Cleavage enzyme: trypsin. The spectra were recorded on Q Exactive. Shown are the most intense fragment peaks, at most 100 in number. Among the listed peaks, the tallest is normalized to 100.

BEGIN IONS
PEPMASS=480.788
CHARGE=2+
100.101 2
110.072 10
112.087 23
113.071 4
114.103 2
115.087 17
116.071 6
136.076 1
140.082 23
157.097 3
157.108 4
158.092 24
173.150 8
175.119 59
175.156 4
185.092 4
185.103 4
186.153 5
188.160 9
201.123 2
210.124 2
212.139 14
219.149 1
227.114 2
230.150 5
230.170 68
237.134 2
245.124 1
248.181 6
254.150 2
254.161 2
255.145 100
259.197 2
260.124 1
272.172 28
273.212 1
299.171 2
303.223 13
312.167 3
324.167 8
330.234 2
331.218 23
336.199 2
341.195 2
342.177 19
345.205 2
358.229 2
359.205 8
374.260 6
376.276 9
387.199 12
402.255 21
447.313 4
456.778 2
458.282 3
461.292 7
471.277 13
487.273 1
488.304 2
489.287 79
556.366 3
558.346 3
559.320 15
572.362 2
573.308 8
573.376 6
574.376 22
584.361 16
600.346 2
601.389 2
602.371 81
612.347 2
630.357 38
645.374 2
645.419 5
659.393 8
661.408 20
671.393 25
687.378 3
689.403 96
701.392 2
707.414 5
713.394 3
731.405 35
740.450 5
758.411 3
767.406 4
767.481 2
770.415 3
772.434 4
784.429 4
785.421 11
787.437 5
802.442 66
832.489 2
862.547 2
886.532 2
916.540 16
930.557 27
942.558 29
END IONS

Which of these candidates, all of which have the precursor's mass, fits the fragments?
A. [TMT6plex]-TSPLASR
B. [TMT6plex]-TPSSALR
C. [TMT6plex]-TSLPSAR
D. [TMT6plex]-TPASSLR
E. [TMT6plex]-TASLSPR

Answer: E
Matched ions (b and y): 3 for A, 3 for B, 3 for C, 3 for D and 10 for E.

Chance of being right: 99%
Ions assigned: 112.087 (imm R-NH3), 157.097 (internal-SP-CO), 157.108 (y1-H2O), 158.092 (y1-NH3), 175.119 (y1), 185.092 (internal-SP), 201.123 (internal-SL), 230.170 (intact tag), 254.161 (y2-H2O), 255.145 (y2-NH3), 272.172 (y2), 303.223 (a1), 331.218 (b1), 341.195 (y3-H2O), 342.177 (y3-NH3), 359.205 (y3), 374.260 (a2), 402.255 (b2), 461.292 (a3), 471.277 (b3-H2O), 489.287 (b3), 559.320 (y5), 574.376 (a4), 584.361 (b4-H2O), 602.371 (b4), 612.347 (y6-H2O), 630.357 (y6), 661.408 (a5), 671.393 (b5-H2O), 689.403 (b5)